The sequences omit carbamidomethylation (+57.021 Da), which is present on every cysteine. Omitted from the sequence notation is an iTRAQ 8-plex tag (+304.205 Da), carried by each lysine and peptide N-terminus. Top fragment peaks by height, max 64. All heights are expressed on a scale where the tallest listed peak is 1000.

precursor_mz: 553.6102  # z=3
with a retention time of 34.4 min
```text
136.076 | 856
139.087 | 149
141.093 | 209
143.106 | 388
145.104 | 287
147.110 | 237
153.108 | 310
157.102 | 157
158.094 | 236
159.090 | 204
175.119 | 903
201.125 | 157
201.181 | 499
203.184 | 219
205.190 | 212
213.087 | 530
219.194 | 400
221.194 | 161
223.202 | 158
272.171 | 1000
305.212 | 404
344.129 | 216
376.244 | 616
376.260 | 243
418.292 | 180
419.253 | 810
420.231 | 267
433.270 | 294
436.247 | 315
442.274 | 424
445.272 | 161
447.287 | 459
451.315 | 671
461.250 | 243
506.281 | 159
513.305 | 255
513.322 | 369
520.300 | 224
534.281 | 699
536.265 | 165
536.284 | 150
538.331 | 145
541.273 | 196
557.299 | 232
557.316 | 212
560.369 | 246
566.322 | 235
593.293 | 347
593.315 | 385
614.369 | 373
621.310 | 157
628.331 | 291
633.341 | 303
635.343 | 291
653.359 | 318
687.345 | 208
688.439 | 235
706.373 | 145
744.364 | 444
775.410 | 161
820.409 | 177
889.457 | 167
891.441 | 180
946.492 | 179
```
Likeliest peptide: ACGLNFADLM(+15.99)AR
Conf.: very likely
Intensity explained: 17%; Cleavages seen: 7 of 11; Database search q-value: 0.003; Species: Felis catus; Measured neutral mass: 1657.809 Da
Peak identities: y1 (175.119); y4 (506.281); y5 (621.310); b1 (376.244); b2 (536.284); b3 (593.293); b4 (706.373); y1-NH3 (158.094); y7-CH4SO (775.410); y8-CH4SO (889.457); tag ion (305.212)

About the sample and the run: Species sampled: Felis catus. Sample details: time: 7 days post-infection. Peptides were generated by digestion with trypsin. For these measurements the instrument was TripleTOF 5600.